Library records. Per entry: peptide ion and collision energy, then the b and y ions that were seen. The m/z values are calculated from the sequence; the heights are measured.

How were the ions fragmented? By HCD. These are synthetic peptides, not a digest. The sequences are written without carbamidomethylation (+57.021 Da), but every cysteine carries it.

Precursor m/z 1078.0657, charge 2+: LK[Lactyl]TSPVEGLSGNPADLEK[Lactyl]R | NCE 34
175.119 [42] = y1
314.207 [77] = b2
375.235 [36] = y2
415.255 [35] = b3
502.287 [5] = b4
504.278 [17] = y3
617.362 [67] = y4
732.389 [16] = y5
803.426 [10] = y6
827.426 [12] = y15^2+
884.472 [7] = b8
900.479 [100] = y7
1014.521 [16] = y8
1071.543 [47] = y9
1158.575 [85] = y10
1271.659 [22] = y11
1328.680 [94] = y12
1457.723 [47] = y13
1556.792 [15] = y14
1653.844 [95] = y15
1740.876 [24] = y16
1841.924 [29] = y17

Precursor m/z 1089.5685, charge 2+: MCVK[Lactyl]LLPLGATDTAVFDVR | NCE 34
175.119 [12] = y1
274.187 [56] = y2
389.214 [3] = y3
536.283 [2] = y4
635.351 [2] = y5
706.388 [2] = y6
807.436 [17] = y7
922.463 [1] = y8
1023.511 [6] = y9
1094.548 [3] = y10
1151.569 [11] = y11
1264.653 [5] = y12
1361.706 [100] = y13
1474.790 [18] = y14
1587.874 [8] = y15
1787.990 [2] = y16

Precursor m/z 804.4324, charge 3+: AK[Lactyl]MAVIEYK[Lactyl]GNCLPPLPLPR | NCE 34
175.119 [30] = y1
272.160 [19] = b2
272.172 [11] = y2
395.253 [22] = y7^2+
403.201 [11] = b3
474.238 [10] = b4
482.309 [21] = y4
573.307 [10] = b5
686.391 [8] = b6
692.445 [19] = y6
789.498 [100] = y7
815.433 [5] = b7
902.582 [8] = y8

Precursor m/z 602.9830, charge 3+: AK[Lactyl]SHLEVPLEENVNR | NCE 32
175.119 [18] = y1
180.100 [1] = b3^2+
194.619 [1] = y3^2+
248.629 [1] = b4^2+
251.640 [1] = y4^2+
272.160 [5] = b2
289.162 [15] = y2
305.171 [4] = b5^2+
359.193 [2] = b3
369.693 [31] = b6^2+
380.683 [1] = y6^2+
388.230 [13] = y3
419.227 [19] = b7^2+
437.225 [2] = y7^2+
467.753 [24] = b8^2+
485.751 [44] = y8^2+
496.251 [11] = b4
502.273 [29] = y4
524.295 [1] = b9^2+
535.285 [2] = y9^2+
588.817 [1] = b10^2+
609.336 [14] = b5
631.316 [59] = y5
653.338 [1] = b11^2+
738.378 [60] = b6
760.358 [87] = y6
768.394 [2] = y13^2+
837.446 [100] = b7
868.452 [1] = y14^2+
873.442 [38] = y7
934.499 [2] = b8
970.495 [35] = y8
1047.583 [9] = b9
1069.564 [1] = y9
1176.626 [2] = b10
1198.606 [1] = y10
1305.668 [1] = b11

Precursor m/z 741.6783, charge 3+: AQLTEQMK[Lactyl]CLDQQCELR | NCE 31
175.119 [74] = y1
200.103 [100] = b2
288.203 [37] = y2
313.187 [41] = b3
414.235 [11] = b4
417.246 [9] = y3
501.750 [17] = b8^2+
543.277 [8] = b5
581.765 [1] = b9^2+
671.336 [14] = b6
695.821 [3] = b11^2+
759.850 [1] = b12^2+
802.376 [22] = b7
905.400 [2] = y13^2+
1012.466 [2] = y15^2+
1061.504 [2] = y8
1275.607 [1] = b10

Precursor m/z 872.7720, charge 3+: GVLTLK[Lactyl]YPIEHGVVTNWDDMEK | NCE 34
147.113 [100] = y1
157.097 [11] = b2
270.181 [99] = b3
276.155 [41] = y2
371.229 [96] = b4
407.196 [73] = y3
522.223 [80] = y4
637.250 [51] = y5
823.329 [24] = y6
937.372 [28] = y7
1038.420 [37] = y8
1137.488 [50] = y9

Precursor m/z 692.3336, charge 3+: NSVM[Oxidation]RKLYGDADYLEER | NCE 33
175.119 [100] = y1
304.162 [20] = y2
433.204 [12] = y3
709.352 [28] = y5
824.378 [36] = y6
886.420 [21] = b15^2+
895.416 [49] = y7
1010.443 [50] = y8
1067.464 [79] = y9
1230.527 [64] = y10

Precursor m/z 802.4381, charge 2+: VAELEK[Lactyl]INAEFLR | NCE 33
171.113 [56] = b2
175.119 [35] = y1
288.203 [9] = y2
300.155 [55] = b3
413.239 [11] = b4
428.245 [5] = b7^2+
435.271 [21] = y3
531.801 [2] = y8^2+
542.282 [6] = b5
564.314 [15] = y4
635.351 [20] = y5
742.398 [7] = b6
749.394 [99] = y6
862.478 [100] = y7
1062.594 [90] = y8
1191.637 [93] = y9
1304.721 [42] = y10
1433.763 [17] = y11
1504.801 [6] = y12

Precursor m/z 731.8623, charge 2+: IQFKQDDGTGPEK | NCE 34
147.113 [58] = y1
242.150 [100] = b2
373.208 [20] = y3
389.218 [18] = b3
430.230 [33] = y4
588.299 [58] = y6
675.320 [13] = y12^2+
703.326 [27] = y7
818.353 [24] = y8
946.411 [19] = y9
1074.506 [19] = y10
1221.575 [16] = y11